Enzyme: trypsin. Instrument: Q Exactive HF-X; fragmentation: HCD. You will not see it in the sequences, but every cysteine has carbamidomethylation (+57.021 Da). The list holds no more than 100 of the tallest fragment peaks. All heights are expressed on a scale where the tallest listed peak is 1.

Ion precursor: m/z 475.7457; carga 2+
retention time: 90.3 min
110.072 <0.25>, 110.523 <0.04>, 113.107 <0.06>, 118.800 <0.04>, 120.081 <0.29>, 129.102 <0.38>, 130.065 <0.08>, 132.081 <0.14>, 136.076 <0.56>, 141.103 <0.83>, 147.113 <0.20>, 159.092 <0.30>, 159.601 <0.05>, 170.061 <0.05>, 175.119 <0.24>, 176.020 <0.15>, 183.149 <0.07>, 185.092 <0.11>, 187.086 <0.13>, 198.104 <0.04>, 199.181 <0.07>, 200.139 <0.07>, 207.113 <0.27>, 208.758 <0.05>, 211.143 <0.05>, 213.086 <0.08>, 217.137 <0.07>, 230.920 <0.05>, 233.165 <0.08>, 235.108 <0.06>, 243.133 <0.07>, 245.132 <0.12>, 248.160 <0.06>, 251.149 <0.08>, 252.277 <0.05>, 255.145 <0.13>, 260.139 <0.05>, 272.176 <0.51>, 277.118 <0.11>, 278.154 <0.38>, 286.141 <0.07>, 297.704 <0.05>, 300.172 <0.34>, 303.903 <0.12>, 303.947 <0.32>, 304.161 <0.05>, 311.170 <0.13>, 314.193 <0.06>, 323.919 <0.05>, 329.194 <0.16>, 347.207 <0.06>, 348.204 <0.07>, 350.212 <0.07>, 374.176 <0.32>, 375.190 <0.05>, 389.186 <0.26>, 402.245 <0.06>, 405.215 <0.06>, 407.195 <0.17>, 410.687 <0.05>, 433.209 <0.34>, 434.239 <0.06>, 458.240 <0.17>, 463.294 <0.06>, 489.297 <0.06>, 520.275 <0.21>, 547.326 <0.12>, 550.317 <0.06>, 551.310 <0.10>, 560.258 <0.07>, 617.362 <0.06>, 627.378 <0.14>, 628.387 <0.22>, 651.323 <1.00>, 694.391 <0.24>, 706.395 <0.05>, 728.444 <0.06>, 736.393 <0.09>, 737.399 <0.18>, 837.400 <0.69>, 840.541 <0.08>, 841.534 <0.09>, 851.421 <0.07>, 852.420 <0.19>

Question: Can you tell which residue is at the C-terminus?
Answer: K, that is, lysine.

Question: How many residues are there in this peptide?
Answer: Residues: 7.

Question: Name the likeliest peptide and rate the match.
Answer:
1. IWMLEMK (confidence 99%)

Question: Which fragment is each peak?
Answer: 129.102 (y1-H2O) | 147.113 (y1) | 159.092 (Imm-W) | 272.176 (a2) | 278.154 (y2) | 300.172 (b2) | 374.176 (internal-MLE) | 389.186 (y3-H2O) | 407.195 (y3) | 410.687 (y6-NH3 2+) | 520.275 (y4) | 651.323 (y5) | 837.400 (y6)
Another precursor seems to contribute: SGIFLWTK, charge 2, m/z 476.27; its peaks: 248.160 (y2) | 405.215 (b4) | 434.239 (y3) | 547.326 (y4) | 694.391 (y5)